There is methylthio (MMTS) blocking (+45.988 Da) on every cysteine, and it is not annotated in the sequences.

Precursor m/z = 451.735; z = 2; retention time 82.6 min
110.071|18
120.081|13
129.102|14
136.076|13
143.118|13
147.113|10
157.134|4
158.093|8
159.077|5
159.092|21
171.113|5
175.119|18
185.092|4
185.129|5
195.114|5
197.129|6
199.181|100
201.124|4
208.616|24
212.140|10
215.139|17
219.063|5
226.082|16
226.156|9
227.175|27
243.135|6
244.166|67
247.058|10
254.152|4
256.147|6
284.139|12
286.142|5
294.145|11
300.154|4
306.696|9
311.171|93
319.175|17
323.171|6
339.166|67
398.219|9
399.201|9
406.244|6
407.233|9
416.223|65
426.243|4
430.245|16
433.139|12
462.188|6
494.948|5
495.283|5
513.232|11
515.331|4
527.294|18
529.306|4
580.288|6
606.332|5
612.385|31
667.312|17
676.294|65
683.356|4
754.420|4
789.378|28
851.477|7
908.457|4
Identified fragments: {"y1 +K": 147.113, "y2 +P": 244.166, "y3 +W": 430.245, "y4 +P": 527.294, "y5 +C": 676.294, "y6 +I": 789.378, "b2 +II": 227.175, "y1-H2O": 129.102, "y2-H2O": 226.156, "a2": 199.181, "int CPW": 433.139, "immonium W": 159.092}
Peptide matches:
  IICPWPK - 0.99
Calculated monoisotopic mass: 901.4554 Da
Explained intensity: 37%
Bond coverage: 6 of 6
From protein: C4b-binding protein alpha chain (C4bpa, Q63514)
Protein positions: 202-208
Precursor neutral mass: 901.455 Da
Order not fixed by the main ion series: none

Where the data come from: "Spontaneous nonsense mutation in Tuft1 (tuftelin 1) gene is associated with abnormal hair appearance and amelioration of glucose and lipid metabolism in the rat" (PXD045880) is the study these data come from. The origin of the sample is Rattus norvegicus. Recorded for this sample: strain: BXH6 recombinant inbred; material: liver; genotype: Tuft1 nonsense mutant. The proteins had been digested by trypsin. The instrument was Orbitrap Exploris 480, and the fragmentation method was HCD.